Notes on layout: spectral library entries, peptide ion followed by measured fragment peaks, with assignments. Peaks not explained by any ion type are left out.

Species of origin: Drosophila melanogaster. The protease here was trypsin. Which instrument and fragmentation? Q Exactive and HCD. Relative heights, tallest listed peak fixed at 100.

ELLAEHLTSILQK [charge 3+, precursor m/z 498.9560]
101.071;26 "Imm-Q"
102.055;31 "a1"
110.071;80 "Imm-H"
129.102;89 "y1-H2O"
130.086;59 "y1-NH3"
147.113;100 "y1"
215.139;99 "a2"
225.123;30 "b2-H2O"
257.160;25 "y2-H2O"
258.144;48 "y2-NH3"
275.171;36 "y2"
338.145;59 "int(AEH)"
388.255;33 "y3"
451.229;27 "int(LAEH)"
470.284;79 "y8(2+)"
570.323;59 "y10(2+)"
626.866;28 "y11(2+)"
689.416;60 "y6"
802.503;54 "y7"
Assignment confidence: 99%

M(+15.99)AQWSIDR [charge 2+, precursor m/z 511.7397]
101.071;22 "Imm-Q"
158.092;14 "y1-NH3"
175.119;100 "y1"
191.085;34 "a2"
219.080;15 "b2"
283.140;13 "b3-CH4SO"
347.137;17 "b3"
490.262;38 "y4"
676.340;47 "y5"
787.369;13 "y6-NH3"
804.397;22 "y6"
Assignment confidence: 99%

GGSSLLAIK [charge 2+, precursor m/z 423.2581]
115.050;45 "b2"
129.102;42 "y1-H2O"
130.086;51 "y1-NH3"
145.061;11 "int(GS)"
147.076;16 "int(SS-CO)"
147.113;100 "y1"
157.061;21 "int(SS-H2O)"
157.134;13 "int(LA-CO)"
173.128;12 "int(SL-CO)"
175.071;13 "int(SS)"
184.072;11 "b3-H2O"
185.128;15 "int(LA)"
201.123;12 "int(SL)"
202.082;18 "b3"
227.175;13 "int(LL)"
260.197;55 "y2"
271.103;12 "b4-H2O"
298.212;27 "int(LLA)"
314.207;20 "y3-NH3"
331.233;62 "y3"
357.229;12 "y7-H2O(2+)"
385.244;23 "int(SLLA)"
385.742;29 "y8-H2O(2+)"
444.318;76 "y4"
557.401;50 "y5"
568.307;8 "b7-H2O"
644.434;48 "y6"
731.467;18 "y7"
Assignment confidence: 99%

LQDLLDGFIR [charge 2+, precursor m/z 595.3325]
101.071;8 "Imm-Q"
120.081;28 "Imm-F"
175.119;27 "y1"
201.124;8 "int(DL-CO)"
225.123;20 "b2-NH3"
229.118;8 "int(DL)"
242.150;33 "b2"
244.092;19 "int(QD)"
271.177;7 "y2-NH3"
288.202;5 "y2"
320.122;5 "int(DGF)"
340.151;11 "b3-NH3"
357.177;40 "b3"
492.293;84 "y4"
529.784;14 "y9-H2O(2+)"
607.320;35 "y5"
720.404;39 "y6"
833.486;35 "y7"
948.514;100 "y8"
1059.547;13 "y9-NH3"
1076.573;5 "y9"
Assignment confidence: 99%

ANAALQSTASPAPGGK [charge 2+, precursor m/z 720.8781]
101.071;7 "Imm-Q"
129.103;14 "y1-H2O"
147.113;14 "y1"
186.088;41 "b2"
212.102;9 "int(PGG)"
229.129;7 "a3"
242.150;8 "int(LQ)"
257.124;63 "b3"
261.156;9 "y3"
283.140;15 "int(APGG)"
300.167;8 "a4"
311.135;14 "b4-NH3"
328.161;32 "b4"
340.199;10 "y4-H2O"
358.208;100 "y4"
370.210;10 "int(NAAL)"
424.219;9 "b5-NH3"
441.248;9 "b5"
526.298;39 "y6"
613.333;22 "y7"
684.370;10 "y8"
785.414;14 "y9"
872.444;42 "y10"
983.484;18 "y11-NH3"
1000.504;20 "y11"
1113.585;18 "y12"
Assignment confidence: 99%

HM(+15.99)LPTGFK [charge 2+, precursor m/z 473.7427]
110.072;100 "Imm-H"
120.081;29 "Imm-F"
129.102;57 "y1-H2O"
130.086;24 "y1-NH3"
147.113;26 "y1"
221.103;17 "b2-CH4SO"
285.102;11 "b2"
294.181;5 "y2"
334.187;7 "b3-CH4SO"
351.201;6 "y3"
398.186;7 "b3"
441.744;25 "prec-CH4SO(2+)"
549.303;18 "y5"
662.387;9 "y6"
745.422;18 "y7-CH4SO"
809.429;5 "y7"
Assignment confidence: 99%